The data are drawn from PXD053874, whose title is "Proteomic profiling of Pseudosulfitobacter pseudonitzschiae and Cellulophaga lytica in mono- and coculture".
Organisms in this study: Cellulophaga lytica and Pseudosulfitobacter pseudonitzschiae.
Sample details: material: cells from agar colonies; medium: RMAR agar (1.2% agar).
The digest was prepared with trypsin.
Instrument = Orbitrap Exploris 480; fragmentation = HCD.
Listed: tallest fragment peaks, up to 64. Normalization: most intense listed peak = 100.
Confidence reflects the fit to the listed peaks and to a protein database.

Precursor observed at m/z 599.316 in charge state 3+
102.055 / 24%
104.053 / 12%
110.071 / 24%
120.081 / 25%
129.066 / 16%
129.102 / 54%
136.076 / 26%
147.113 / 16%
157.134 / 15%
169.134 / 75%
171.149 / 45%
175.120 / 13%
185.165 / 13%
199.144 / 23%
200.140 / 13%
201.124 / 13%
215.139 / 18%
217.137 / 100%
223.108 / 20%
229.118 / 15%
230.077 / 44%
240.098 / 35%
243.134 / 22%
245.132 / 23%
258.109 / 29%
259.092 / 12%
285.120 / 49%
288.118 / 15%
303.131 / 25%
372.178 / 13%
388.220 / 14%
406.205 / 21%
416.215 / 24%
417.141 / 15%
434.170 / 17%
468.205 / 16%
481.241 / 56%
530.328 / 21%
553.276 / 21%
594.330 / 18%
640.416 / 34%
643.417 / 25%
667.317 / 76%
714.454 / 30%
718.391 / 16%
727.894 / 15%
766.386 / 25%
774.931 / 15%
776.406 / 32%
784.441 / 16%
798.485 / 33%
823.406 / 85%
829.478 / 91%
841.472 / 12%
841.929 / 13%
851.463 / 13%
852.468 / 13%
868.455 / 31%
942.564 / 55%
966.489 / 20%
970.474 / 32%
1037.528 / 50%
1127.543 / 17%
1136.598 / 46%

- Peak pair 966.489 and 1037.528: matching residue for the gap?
  Delta = 71.039; match: alanine (A) (residue mass 71.037).

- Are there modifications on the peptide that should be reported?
  Modifications to report: none.

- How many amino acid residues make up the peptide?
  The peptide is 16 residues long.

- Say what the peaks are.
  285.120 → y2 +HE
481.241 → y4 +PV
594.330 → y5 +L
851.463 → y7 +EK
966.489 → y8 +D
1037.528 → y9 +A
1136.598 → y10 +V
776.406 → y14^2
841.929 → y15^2 +M
245.132 → b2 +IM
217.137 → a2
303.131 → internal STN
416.215 → internal STNI
434.170 → internal MSTN
102.055 → imm(E)
104.053 → imm(M)
110.071 → imm(H)
852.468 → y7 13C

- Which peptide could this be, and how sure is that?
  IMSTNIVADEKLPVHE, 0.99

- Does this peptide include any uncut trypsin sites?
  Missed cleavage count: 1; located after K11.

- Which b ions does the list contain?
  b2.

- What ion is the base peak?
  m/z 217.137 is assigned as a2, that is, the first 2 residues (IM), charge 1+, minus CO.

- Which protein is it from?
  Zinc-dependent metalloprotease (Celly_0681, F0RBB3, Cellulophaga lytica), residues 129 to 144.